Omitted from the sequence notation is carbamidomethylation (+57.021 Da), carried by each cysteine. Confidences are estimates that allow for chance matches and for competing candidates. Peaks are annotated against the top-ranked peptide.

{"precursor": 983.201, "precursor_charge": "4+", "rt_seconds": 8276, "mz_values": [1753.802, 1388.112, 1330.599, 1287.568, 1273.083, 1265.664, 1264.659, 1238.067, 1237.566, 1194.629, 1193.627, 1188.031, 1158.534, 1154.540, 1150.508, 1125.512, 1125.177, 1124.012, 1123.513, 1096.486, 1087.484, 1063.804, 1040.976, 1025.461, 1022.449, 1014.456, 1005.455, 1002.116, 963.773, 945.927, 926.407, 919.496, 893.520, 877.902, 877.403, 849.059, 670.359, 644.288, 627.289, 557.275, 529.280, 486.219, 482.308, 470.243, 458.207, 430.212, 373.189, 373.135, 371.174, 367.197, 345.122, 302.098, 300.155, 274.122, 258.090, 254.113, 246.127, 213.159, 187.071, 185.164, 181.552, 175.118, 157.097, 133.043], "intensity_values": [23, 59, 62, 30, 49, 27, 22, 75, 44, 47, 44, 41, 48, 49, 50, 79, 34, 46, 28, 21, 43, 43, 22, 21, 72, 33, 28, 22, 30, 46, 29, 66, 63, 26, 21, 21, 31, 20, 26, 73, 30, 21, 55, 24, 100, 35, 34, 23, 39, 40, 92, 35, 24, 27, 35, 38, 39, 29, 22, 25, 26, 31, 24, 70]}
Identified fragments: 458.207 is b4 | 345.122 is b3 | 1125.512 is y30+++ isotope | 1238.067 is y21++ isotope | 557.275 is b5 | 1022.449 is y9 | 133.043 is immonium C(cam) | 1330.599 is y23++ | 1388.112 is y24++ | 1150.508 is y10 | 1273.083 is y22++ | 1158.534 is b22-NH3++ | 1124.012 is y19++ isotope | 945.927 is y16++ | 1237.566 is y21++ | 1063.804 is y28+++ | 1087.484 is y29+++ | 1188.031 is y20++ | 246.127 is CI-CO internal | 371.174 is PCI internal | 302.098 is DAD internal | 258.090 is PC internal | 430.212 is a4 | 373.189 is CIV internal | 1125.177 is y30+++ | 1014.456 is y17++ | 670.359 is b6 | 175.118 is y1 | 529.280 is a5 | 1287.568 is y11 | 213.159 is IV internal | 1123.513 is y19++ | 1005.455 is y17-H2O++ | 274.122 is CI internal | 877.902 is y15++ isotope | 185.164 is IV-CO internal | 157.097 is a2 | 470.243 is PCIV internal | 300.155 is LAD internal | 1753.802 is y15 | 373.135 is ADAD internal | 187.071 is AD internal | 1040.976 is y18-H2O++ | 1025.461 is y27+++ | 877.403 is y15++ | 849.059 is y22+++ | 644.288 is y11++
Peptide: SPCIVLADADLDN[+0.9840]AVEFAHHGVFYHQGQCCIAASR 98%
Elemental formula: C169H253N49O54S3
Theoretical neutral mass: 3928.7720 Da
Organism: Homo sapiens
Observed mass: 3928.775 Da

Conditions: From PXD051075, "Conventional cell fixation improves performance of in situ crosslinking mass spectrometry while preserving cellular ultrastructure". The study's record names Escherichia coli and Homo sapiens. Experimental condition: strain: A549; material: cells; treatment: no fixation; dose: 1 mM labeling reagent; time: 30 min labeling; medium: Ham's F-12K with 10% FBS. Protease: trypsin. Instrument = Orbitrap Eclipse; fragmentation = HCD.